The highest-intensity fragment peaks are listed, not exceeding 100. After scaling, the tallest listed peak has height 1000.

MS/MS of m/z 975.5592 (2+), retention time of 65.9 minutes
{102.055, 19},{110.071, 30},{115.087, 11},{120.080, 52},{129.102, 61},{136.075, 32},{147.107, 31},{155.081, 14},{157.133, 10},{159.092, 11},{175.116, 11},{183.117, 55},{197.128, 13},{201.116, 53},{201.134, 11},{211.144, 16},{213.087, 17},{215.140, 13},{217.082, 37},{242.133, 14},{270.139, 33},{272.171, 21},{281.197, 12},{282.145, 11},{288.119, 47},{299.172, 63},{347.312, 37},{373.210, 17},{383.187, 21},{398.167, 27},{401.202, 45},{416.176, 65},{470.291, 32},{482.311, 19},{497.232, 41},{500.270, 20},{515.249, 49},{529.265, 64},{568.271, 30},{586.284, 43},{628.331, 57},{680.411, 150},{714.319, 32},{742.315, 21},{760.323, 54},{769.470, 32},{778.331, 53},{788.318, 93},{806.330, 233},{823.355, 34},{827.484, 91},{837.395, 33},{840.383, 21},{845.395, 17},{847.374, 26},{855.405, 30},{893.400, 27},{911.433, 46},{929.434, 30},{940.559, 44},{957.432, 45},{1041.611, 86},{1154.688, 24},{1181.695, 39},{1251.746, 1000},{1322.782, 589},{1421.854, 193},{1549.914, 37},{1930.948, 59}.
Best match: ISEAQVAPITLFPTPLPR
Confidence: very strong, 99%
Precursor error: +2.7 ppm; Bond coverage: 12 of 17; Precursor neutral mass: 1949.104 Da
Fragment matches:
immonium E	102.055
immonium F	120.080
y1	175.116
internal IT-H2O	197.128
internal PI	211.144
internal IT	215.140
internal SE	217.082
y2	272.171
internal SEA	288.119
internal AQV	299.172
a4	373.210
b4-H2O	383.187
b4	401.202
internal SEAQ	416.176
y4	482.311
b5	529.265
b6	628.331
y6	680.411
y7	827.484
y8	940.559
y9	1041.611
y10	1154.688
y11	1251.746
y12	1322.782
y13	1421.854
y14	1549.914

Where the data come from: Protease for the digest: trypsin.